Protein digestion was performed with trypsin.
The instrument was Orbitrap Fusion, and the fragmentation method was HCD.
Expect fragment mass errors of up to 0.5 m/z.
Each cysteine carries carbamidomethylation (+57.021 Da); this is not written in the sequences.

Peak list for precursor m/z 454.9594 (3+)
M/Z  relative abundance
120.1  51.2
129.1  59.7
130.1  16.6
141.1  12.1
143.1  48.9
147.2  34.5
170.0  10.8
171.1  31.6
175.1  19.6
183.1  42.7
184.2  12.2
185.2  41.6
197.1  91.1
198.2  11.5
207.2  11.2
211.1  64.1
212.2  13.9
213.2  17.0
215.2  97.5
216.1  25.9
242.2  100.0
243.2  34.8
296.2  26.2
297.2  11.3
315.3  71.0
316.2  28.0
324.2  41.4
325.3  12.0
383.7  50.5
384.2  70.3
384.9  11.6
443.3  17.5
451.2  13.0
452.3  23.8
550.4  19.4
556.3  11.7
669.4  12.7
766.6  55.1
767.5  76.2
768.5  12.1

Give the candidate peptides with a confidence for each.
#1 ELAAVLPLLKPAK [almost certain]

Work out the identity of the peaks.
129.1 (y1-H2O), 147.2 (y1), 215.2 (a2), 296.2 (b3-H2O), 315.3 (y3), 384.2 (y7(2+)), 443.3 (y4), 669.4 (y6), 766.6 (y7)

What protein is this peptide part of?
Rab GDP dissociation inhibitor (AB1Y20_003888, A0AB34J913), residues 424 to 436.